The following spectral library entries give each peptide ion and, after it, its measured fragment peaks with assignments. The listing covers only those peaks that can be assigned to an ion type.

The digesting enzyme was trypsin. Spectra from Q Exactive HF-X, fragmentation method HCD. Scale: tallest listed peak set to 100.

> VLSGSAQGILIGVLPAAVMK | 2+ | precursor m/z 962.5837
```text
Mz 101.073 Int 42 <imm Q>
Mz 129.104 Int 17 <y1-H2O>
Mz 185.167 Int 16 <a2>
Mz 213.163 Int 17 <b2>
Mz 240.137 Int 19 <int(PAA)>
Mz 278.156 Int 16 <y2>
Mz 339.207 Int 19 <b4-H2O>
Mz 616.356 Int 100 <y6>
Mz 643.347 Int 16 <b7>
Mz 700.373 Int 20 <b8>
Mz 729.446 Int 33 <y7>
Mz 813.455 Int 20 <b9>
Mz 828.509 Int 15 <y8>
Mz 885.534 Int 97 <y9>
Mz 926.542 Int 15 <b10>
Mz 998.617 Int 48 <y10>
Mz 1111.704 Int 65 <y11>
Mz 1281.814 Int 34 <y13>
```
Confidence: near certain, 99%

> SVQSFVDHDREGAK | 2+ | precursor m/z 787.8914
```text
Mz 101.073 Int 46 <imm Q>
Mz 120.083 Int 9 <imm F>
Mz 129.104 Int 23 <y1-H2O>
Mz 147.115 Int 20 <y1>
Mz 159.115 Int 78 <a2>
Mz 187.110 Int 47 <b2>
Mz 216.102 Int 14 <int(QS)>
Mz 275.175 Int 23 <y3>
Mz 315.169 Int 42 <b3>
Mz 384.192 Int 26 <b4-H2O>
Mz 402.203 Int 25 <b4>
Mz 406.712 Int 8 <y7++>
Mz 531.264 Int 23 <b5-H2O>
Mz 560.325 Int 41 <y5>
Mz 587.288 Int 13 <y10++>
Mz 622.300 Int 10 <y11-NH3++>
Mz 630.810 Int 35 <y11++>
Mz 631.312 Int 36 <b6-NH3>
Mz 675.350 Int 26 <y6>
Mz 679.320 Int 13 <b12++>
Mz 685.835 Int 18 <y12-H2O++>
Mz 686.329 Int 59 <y12-NH3++>
Mz 694.838 Int 63 <y12++>
Mz 714.839 Int 29 <b13++>
Mz 715.336 Int 30 <b13++ 13C>
Mz 778.886 Int 77 <prec-H2O++>
Mz 779.384 Int 100 <prec-NH3++>
Mz 812.407 Int 75 <y7>
Mz 927.438 Int 50 <y8>
Mz 1015.465 Int 18 <b9>
Mz 1026.507 Int 44 <y9>
Mz 1173.567 Int 24 <y10>
Mz 1243.586 Int 9 <y11-NH3>
Mz 1260.609 Int 44 <y11>
Mz 1371.656 Int 8 <y12-NH3>
Mz 1388.672 Int 14 <y12>
```
Confidence: near certain, 99%

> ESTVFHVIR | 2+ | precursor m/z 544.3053
```text
Mz 102.057 Int 7 <a1>
Mz 110.073 Int 11 <imm H>
Mz 120.083 Int 13 <imm F>
Mz 173.131 Int 12 <int(TV-CO)>
Mz 175.121 Int 23 <y1>
Mz 183.115 Int 5 <int(TV-H2O)>
Mz 185.167 Int 11 <int(VI-CO)>
Mz 189.090 Int 11 <a2>
Mz 199.074 Int 13 <b2-H2O>
Mz 201.126 Int 9 <int(TV)>
Mz 213.162 Int 18 <int(VI)>
Mz 217.084 Int 7 <b2>
Mz 262.672 Int 13 <y4++>
Mz 285.138 Int 5 <int(FH)>
Mz 288.207 Int 17 <y2>
Mz 300.123 Int 29 <b3-H2O>
Mz 318.132 Int 11 <b3>
Mz 336.208 Int 21 <y5++>
Mz 384.208 Int 4 <int(VFH)>
Mz 385.742 Int 8 <y6++>
Mz 387.276 Int 25 <y3>
Mz 399.191 Int 13 <b4-H2O>
Mz 427.261 Int 11 <y7-H2O++>
Mz 436.267 Int 13 <y7++>
Mz 479.782 Int 12 <y8++>
Mz 524.337 Int 63 <y4>
Mz 535.300 Int 32 <prec-H2O++>
Mz 671.407 Int 100 <y5>
Mz 770.476 Int 24 <y6>
Mz 871.525 Int 21 <y7>
Mz 958.563 Int 5 <y8>
```
Confidence: near certain, 99%

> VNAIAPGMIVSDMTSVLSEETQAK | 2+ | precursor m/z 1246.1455
```text
Mz 214.122 Int 32 <b2>
Mz 218.153 Int 13 <y2>
Mz 285.159 Int 99 <b3>
Mz 299.176 Int 20 <int(NAI)>
Mz 370.211 Int 38 <int(NAIA)>
Mz 398.246 Int 12 <b4>
Mz 469.282 Int 27 <b5>
Mz 498.279 Int 17 <int(PGMIV)>
Mz 754.398 Int 18 <b8>
Mz 792.380 Int 30 <y7>
Mz 905.466 Int 15 <y8>
Mz 1012.000 Int 100 <y19++>
Mz 1047.514 Int 31 <y20++>
Mz 1091.551 Int 19 <y10>
Mz 1192.621 Int 17 <y11>
Mz 1525.710 Int 40 <y14>
Mz 1624.796 Int 21 <y15>
Mz 1625.790 Int 24 <y15 13C>
Mz 2023.009 Int 22 <y19>
```
Confidence: near certain, 99%